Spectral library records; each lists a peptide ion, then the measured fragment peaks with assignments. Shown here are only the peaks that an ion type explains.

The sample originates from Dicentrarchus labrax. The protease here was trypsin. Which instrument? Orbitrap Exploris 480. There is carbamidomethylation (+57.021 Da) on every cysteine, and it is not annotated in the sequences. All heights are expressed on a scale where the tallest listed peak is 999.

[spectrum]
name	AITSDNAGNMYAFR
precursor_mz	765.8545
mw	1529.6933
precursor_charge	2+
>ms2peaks
1346.581; 507 <y12>
1245.534; 485 <y11>
1158.496; 315 <y10>
1043.473; 422 <y9>
929.429; 402 <y8>
858.394; 785 <y7>
801.371; 155 <y6>
556.289; 203 <y4>
393.224; 170 <y3>
286.176; 156 <b3>
268.166; 163 <b3-H2O>
185.129; 521 <b2>
175.119; 319 <y1>
157.134; 999 <a2>
136.076; 424 <Imm-Y>
120.081; 189 <Imm-F>
Estimated probability: 99%

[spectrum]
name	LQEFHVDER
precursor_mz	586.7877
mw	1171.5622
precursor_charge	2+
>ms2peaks
931.425; 756 <y7>
869.419; 145 <b7>
802.385; 443 <y6>
655.317; 464 <b5>
521.736; 338 <y8-NH3²⁺>
521.237; 219 <y8-H2O²⁺>
518.259; 249 <b4>
419.189; 154 <y3>
401.697; 99 <y6²⁺>
371.194; 164 <b3>
328.161; 165 <b5²⁺>
304.162; 999 <y2>
242.150; 482 <b2>
225.123; 156 <b2-NH3>
175.119; 407 <y1>
120.081; 181 <Imm-F>
Estimated probability: 99%

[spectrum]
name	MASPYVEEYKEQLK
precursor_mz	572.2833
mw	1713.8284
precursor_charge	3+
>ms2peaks
1328.674; 211 <y10>
1165.610; 456 <y9>
1066.542; 645 <y8>
1048.531; 83 <y8-H2O>
937.499; 261 <y7>
808.461; 234 <y6>
792.401; 86 <y13²⁺>
756.883; 282 <y12²⁺>
713.367; 669 <y11²⁺>
664.840; 241 <y10²⁺>
645.397; 150 <y5>
583.308; 197 <y9²⁺>
517.299; 168 <y4>
489.234; 76 <internal-PYVE>
475.913; 203 <y11³⁺>
447.224; 73 <internal-SPYV>
404.732; 67 <y6²⁺>
388.254; 63 <y3>
360.192; 134 <internal-PYV>
348.155; 226 <internal-SPY>
330.146; 75 <internal-SPY-H2O>
290.117; 193 <b3>
263.139; 64 <internal-YV>
261.123; 403 <internal-PY>
260.197; 108 <y2>
235.144; 157 <internal-YV-CO>
233.129; 411 <internal-PY-CO>
203.085; 552 <b2>
185.092; 199 <internal-SP>
175.090; 999 <a2>
159.077; 90 <internal-AS>
157.097; 235 <internal-SP-CO>
147.113; 245 <y1>
136.076; 518 <Imm-Y>
130.086; 131 <y1-NH3>
129.102; 322 <y1-H2O>
Estimated probability: 99%